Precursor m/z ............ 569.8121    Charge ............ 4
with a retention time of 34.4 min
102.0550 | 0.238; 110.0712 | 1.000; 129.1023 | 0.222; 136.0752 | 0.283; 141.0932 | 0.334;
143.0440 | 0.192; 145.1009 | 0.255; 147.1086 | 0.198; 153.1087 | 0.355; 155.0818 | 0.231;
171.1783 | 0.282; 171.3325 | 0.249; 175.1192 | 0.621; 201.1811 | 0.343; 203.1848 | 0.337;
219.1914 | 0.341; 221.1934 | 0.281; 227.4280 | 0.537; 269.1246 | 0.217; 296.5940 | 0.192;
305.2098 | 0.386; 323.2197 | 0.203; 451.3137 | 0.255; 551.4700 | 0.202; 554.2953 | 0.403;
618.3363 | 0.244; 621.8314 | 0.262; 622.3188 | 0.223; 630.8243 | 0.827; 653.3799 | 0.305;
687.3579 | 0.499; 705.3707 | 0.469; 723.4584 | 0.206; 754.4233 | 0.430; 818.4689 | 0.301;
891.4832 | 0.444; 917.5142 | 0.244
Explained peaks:
mz,ion
102.0550,immonium E
110.0712,immonium H
155.0818,PG internal
175.1192,y1
269.1246,PGN internal
305.2098,tag ion
554.2953,y4
618.3363,b3
621.8314,y11-H2O^2
622.3188,y11-NH3^2
630.8243,y11^2
653.3799,y5
687.3579,b4-H2O
705.3707,b4
754.4233,y6
818.4689,b5
891.4832,y7
917.5142,b6
Leading candidate: (+304.21)-PSESIVVPGNTHTVHLER
ID confidence: 99%
Other contenders: none
Modified residues: an iTRAQ 8-plex tag on the N-terminus
Calculated monoisotopic mass: 2275.2227 Da
Error: -1.5 ppm
Bonds covered: 10 of 17
Observed mass: 2275.219 Da
Residues whose order the peaks leave open: P1-E3, P8-T11, H15-E17

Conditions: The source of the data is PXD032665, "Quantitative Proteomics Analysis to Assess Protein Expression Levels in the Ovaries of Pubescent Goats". The sample analysed here came from Capra hircus. Conditions of this sample: strain: Anhui white goat; material: ovary; itraq mix: prepubertal and pubertal ovaries. The proteins were cleaved with trypsin. The measurements were made on Q Exactive HF.